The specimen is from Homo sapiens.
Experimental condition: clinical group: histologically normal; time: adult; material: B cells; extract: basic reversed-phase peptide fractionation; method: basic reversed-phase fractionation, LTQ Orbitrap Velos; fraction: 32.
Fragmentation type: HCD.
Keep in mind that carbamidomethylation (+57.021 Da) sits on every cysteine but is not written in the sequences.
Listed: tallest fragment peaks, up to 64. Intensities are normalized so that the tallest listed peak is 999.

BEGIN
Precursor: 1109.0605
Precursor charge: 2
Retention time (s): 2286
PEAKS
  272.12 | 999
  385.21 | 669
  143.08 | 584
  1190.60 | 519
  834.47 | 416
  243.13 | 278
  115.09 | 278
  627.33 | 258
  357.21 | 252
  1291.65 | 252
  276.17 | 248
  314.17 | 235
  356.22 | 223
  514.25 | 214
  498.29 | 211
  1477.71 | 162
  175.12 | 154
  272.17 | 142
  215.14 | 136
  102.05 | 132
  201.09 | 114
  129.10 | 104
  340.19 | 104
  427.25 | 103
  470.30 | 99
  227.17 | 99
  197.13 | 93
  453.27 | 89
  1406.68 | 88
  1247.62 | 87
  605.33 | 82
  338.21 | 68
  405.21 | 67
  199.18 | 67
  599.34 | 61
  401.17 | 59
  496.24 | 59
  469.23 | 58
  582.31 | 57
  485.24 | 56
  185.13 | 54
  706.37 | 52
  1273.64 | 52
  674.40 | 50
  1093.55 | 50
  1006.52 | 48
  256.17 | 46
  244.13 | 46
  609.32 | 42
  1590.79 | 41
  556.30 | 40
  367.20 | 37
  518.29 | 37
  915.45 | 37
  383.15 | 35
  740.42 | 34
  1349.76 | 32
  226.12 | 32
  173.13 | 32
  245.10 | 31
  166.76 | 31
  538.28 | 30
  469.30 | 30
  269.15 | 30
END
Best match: AAEILEIADTPSGDKTSLETR - 99%
Calculated monoisotopic mass: 2216.1172 Da; Matched intensity: 84%; Cleavages seen: 18 of 20; From protein: Annexin A6 (ANXA6, P08133); Position in protein: 526-546; Protein's organism: Homo sapiens; Neutral mass: 2216.106 Da; Stretches of unproven order: G13-D14
Identified fragments: 272.12 b3 | 385.21 b4 | 143.08 b2 | 1190.60 y11 | 834.47 y7 | 243.13 int(EI) | 115.09 a2 | 627.33 b6 | 357.21 a4 | 1291.65 y12 | 276.17 y2 | 314.17 int(AEI) | 356.22 int(EIL) | 498.29 b5 | 1477.71 y14 | 175.12 y1 | 215.14 int(EI-CO) | 102.05 immonium E | 201.09 int(AE) | 427.25 int(AEIL) | 470.30 a5 | 227.17 int(IL) | 1406.68 y13 | 605.33 y5 | 338.21 int(EIL-H2O) | 405.21 y3 | 199.18 int(IL-CO) | 599.34 a6 | 401.17 int(DTPS) | 485.24 int(PSGDK) | 185.13 int(IA) | 706.37 y6 | 1273.64 y12-H2O | 1093.55 y10 | 1006.52 y9 | 244.13 a3 | 609.32 b6-H2O | 1590.79 y15 | 367.20 b4-H2O | 518.29 y4 | 740.42 b7 | 469.30 int(ILEI)